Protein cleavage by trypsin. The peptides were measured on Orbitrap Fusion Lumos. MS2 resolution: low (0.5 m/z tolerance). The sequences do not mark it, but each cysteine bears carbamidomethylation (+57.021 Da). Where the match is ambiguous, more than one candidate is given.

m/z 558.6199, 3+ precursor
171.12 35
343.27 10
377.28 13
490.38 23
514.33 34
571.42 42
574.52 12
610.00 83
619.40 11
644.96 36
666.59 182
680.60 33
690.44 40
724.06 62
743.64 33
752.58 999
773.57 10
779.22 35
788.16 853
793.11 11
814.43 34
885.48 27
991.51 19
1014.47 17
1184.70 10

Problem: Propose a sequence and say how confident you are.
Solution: VAGDIARGEDAELTTR
P(correct): 0.99

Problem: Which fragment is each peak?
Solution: 171.12 -> b2 | 343.27 -> b4 | 377.28 -> y3 | 490.38 -> y4 | 610.00 -> y11++ | 619.40 -> y5 | 666.59 -> y12++ | 690.44 -> y6 | 724.06 -> y13++ | 743.64 -> y14-H2O++ | 752.58 -> y14++ | 788.16 -> y15++ | 991.51 -> y9 | 1184.70 -> b12